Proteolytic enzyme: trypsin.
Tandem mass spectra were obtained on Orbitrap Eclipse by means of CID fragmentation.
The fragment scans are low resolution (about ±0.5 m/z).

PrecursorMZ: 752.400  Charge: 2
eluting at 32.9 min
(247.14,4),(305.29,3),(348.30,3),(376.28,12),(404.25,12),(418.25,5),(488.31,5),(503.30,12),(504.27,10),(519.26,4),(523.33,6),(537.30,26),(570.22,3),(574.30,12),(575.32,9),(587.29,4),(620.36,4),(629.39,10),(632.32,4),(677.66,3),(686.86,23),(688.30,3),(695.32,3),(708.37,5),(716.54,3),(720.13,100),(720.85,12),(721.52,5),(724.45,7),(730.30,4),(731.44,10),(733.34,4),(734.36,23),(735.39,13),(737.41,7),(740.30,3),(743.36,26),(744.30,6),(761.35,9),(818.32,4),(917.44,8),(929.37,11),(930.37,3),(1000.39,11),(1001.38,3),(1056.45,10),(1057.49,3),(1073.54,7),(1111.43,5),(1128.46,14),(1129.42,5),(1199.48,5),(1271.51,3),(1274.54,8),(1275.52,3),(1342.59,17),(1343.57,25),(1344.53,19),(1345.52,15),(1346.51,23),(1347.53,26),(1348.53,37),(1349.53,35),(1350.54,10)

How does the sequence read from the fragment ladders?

Precursor: m/z 752.400; charge: 2+; neutral mass: 1502.785 Da.

With water plus a proton (19.018) as the starting point, the y ladder from the C-terminus reads:
y2 247.14: +228.12 = possibly D + L/I, or E + V, or M + P, or N + N
y ion 587.29: +340.15 = a gap, left open
y ion 929.37: +342.08 = possibly R + W
y ion 1000.39: +71.02 = A
y ion 1128.46: +128.07 = Q
Delta (MH+ - last y): 375.33 = A with the terminal +304.21

b series | from N-terminus | start H+ (1.007):
b1 376.28: +375.27 = A with the terminal +304.21
b2 504.27: +127.99 = Q
b3 575.32: +71.05 = A
b4 632.32: +57.00 = G
b5 761.35: +129.03 = E
b6 818.32: +56.97 = G
b7 917.44: +99.12 = V
b8 1073.54: +156.10 = R

b 1073.54 plus y 247.14 differs from the neutral mass plus two protons by 184.12 = possibly A + L/I, or P + S

These steps get as far as (tmtpro)-AQAGEGVR[184.12 Da][228.12 Da], leaving the gaps open.

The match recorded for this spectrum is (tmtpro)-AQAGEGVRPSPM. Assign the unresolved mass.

- PS: calculated 184.085, observed 184.12
- PM: calculated 228.093, observed 228.12
Its calculated mass is 1502.784 Da, and the precursor gives 1502.785.

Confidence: 0.99
Peak identities: 247.14 -> y2; 587.29 -> y5; 929.37 -> y9; 1000.39 -> y10; 1128.46 -> y11; 376.28 -> b1; 504.27 -> b2; 575.32 -> b3; 632.32 -> b4; 761.35 -> b5; 818.32 -> b6; 917.44 -> b7; 1073.54 -> b8; 537.30 -> b8(2+); 629.39 -> b10(2+); 570.22 -> y5-NH3; 1111.43 -> y11-NH3; 1056.45 -> b8-NH3; 348.30 -> a1; 733.34 -> a5; 743.36 -> y7 or b5-H2O; 930.37 -> y9 isotope; 1001.38 -> y10 isotope; 1057.49 -> b8-NH3 isotope; 1129.42 -> y11 isotope